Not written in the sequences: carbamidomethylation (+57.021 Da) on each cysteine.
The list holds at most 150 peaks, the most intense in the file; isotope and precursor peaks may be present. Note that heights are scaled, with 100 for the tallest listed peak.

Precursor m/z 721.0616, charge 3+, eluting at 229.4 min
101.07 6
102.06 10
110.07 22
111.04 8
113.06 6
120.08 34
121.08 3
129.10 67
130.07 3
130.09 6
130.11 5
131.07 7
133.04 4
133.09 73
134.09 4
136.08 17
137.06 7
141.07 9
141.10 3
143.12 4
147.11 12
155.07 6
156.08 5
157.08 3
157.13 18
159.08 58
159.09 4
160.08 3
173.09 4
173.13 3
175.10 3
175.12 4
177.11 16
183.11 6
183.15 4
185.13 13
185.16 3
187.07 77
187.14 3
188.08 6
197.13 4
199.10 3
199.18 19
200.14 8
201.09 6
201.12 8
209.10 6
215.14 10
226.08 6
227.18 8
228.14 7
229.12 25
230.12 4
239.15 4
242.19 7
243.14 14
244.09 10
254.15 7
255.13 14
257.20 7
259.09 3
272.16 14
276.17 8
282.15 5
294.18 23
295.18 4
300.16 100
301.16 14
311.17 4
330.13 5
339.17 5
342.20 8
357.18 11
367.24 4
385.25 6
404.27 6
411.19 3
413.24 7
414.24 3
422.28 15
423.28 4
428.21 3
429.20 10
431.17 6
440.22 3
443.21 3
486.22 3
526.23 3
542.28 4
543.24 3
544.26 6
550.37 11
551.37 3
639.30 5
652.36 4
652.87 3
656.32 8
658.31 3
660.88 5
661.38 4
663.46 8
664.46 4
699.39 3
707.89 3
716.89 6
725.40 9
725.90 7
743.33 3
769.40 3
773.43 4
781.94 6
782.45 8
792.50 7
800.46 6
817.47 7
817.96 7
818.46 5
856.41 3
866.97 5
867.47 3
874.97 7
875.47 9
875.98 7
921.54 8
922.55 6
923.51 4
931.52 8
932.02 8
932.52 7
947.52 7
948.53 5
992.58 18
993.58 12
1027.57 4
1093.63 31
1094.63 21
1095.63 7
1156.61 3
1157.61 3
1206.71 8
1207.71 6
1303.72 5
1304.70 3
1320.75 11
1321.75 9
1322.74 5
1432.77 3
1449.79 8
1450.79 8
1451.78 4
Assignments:
mz,ion
147.11,y(1) +K
294.18,y(2) +F
422.28,y(3) +K
550.37,y(4) +K
663.46,y(5) +L
792.50,y(6) +E
921.54,y(7) +E
992.58,y(8) +A
1093.63,y(9) +T
1206.71,y(10) +L
1320.75,y(11) +N
660.88,y(11)^2
1449.79,y(12) +E
725.40,y(12)^2
781.94,y(13)^2 +L
817.47,y(14)^2 +A
874.97,y(15)^2 +D
931.52,y(16)^2 +L
187.07,b(2) +DA
300.16,b(3) +I
413.24,b(4) +L
129.10,y(1)-H2O
130.09,y(1)-NH3
276.17,y(2)-H2O
404.27,y(3)-H2O
1303.72,y(11)-NH3
652.36,y(11)-NH3^2
1432.77,y(12)-NH3
716.89,y(12)-NH3^2
773.43,y(13)-NH3^2
282.15,b(3)-H2O
159.08,a(2)
272.16,a(3)
385.25,a(4)
157.13,int(AI-CO)
173.09,int(TA)
185.13,int(AI)
187.14,int(LT-CO)
197.13,int(LT-H2O)
199.18,int(IL-CO)
200.14,int(NL-CO)
201.09,int(AE)
201.12,int(LD-CO)
215.14,int(LT)
226.08,int(EN-H2O)
227.18,int(IL)
228.14,int(NL)
229.12,int(LD)
242.19,int(LK)
243.14,int(LE)
244.09,int(EN)
257.20,int(KK)
259.09,int(EE)
330.13,int(AEE)
339.17,int(LEN-H2O)
342.20,int(ILD)
357.18,int(LEN)
428.21,int(ALEN)
429.20,int(DALE)
443.21,int(AEEL)
102.06,immonium E
120.08,immonium F
121.08,immonium F 13C
130.11,y(1)-H2O 13C
160.08,a(2) 13C
188.08,b(2) 13C
230.12,int(LD) 13C
295.18,y(2) 13C
301.16,b(3) 13C
414.24,b(4) 13C
423.28,y(3) 13C
551.37,y(4) 13C
652.87,y(11)-NH3^2 13C
661.38,y(11)^2 13C
664.46,y(5) 13C
725.90,y(12)^2 13C
782.45,y(13)^2 13C
875.47,y(15)^2 13C
875.98,y(15)^2 13C2
922.55,y(7) 13C
932.02,y(16)^2 13C
932.52,y(16)^2 13C2
993.58,y(8) 13C
1094.63,y(9) 13C
1095.63,y(9) 13C2
1207.71,y(10) 13C
1321.75,y(11) 13C
1450.79,y(12) 13C
Leading candidate: DAILDALENLTAEELKKFK - 99%
Mods: none | Chemical formula: C97H161N23O32 | Calculated mass: 2160.1678 Da | Error: -2.2 ppm | Cleavages seen: 17 of 18 | Source protein: Apoptosis-associated speck-like protein containing a CARD (PYCARD, Q9ULZ3) | Organism: Homo sapiens | Order not shown by the fragments: D1-A2

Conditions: The sample material stems from Homo sapiens. Sample details: material: peripheral blood mononuclear cells; treatment: untreated control; extract: cytoplasmic proteins; method: LC-MS/MS, Q Exactive. The protease here was trypsin. The spectra were recorded with HCD fragmentation.